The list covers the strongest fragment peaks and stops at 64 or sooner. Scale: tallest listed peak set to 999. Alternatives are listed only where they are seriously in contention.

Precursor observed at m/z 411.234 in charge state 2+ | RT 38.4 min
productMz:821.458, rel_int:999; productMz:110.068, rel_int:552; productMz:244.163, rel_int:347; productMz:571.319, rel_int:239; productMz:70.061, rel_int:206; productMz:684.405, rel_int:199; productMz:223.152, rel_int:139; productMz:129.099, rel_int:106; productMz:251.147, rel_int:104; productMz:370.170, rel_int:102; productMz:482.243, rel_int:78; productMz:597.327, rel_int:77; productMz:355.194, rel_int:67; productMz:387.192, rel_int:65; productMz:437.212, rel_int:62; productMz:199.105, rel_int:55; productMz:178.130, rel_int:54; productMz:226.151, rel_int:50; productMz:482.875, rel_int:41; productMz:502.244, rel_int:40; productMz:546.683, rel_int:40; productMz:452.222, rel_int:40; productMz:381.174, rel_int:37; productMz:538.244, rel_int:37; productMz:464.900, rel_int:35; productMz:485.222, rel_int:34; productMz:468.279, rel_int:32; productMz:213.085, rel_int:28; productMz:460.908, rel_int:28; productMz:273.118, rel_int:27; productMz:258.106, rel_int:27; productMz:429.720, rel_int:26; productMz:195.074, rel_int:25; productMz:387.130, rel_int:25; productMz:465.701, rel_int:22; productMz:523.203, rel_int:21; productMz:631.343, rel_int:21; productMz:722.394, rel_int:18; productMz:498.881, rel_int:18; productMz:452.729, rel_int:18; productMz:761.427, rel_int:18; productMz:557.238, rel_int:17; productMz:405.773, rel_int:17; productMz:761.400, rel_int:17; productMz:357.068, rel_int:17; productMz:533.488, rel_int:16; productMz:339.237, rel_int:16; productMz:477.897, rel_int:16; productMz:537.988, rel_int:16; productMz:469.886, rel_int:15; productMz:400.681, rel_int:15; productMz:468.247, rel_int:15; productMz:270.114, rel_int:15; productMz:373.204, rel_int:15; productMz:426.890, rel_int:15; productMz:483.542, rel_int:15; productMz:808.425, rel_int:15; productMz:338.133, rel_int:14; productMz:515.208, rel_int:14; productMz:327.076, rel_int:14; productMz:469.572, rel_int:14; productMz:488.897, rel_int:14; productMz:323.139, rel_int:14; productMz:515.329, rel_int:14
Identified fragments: a2 223.15, b2 251.15, y2-NH3 273.12, y3-NH3 370.17, y3 387.19, y5 571.32, y6 684.41, prec 821.46
Suggested sequence: HLALPDR
Confidence: 0.95
Other candidates: nothing close
Mods: none; Formula: C36H60N12O10

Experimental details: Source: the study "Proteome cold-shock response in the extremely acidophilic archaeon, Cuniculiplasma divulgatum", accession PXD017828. Source species: Cuniculiplasma divulgatum. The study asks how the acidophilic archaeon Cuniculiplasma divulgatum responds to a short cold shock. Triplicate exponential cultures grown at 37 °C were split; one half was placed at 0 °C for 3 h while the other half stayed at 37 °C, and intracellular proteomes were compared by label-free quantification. Experimental condition: strain: S5 (JCM 30642T); material: cells; medium: modified DSMZ medium 88. Digest: trypsin.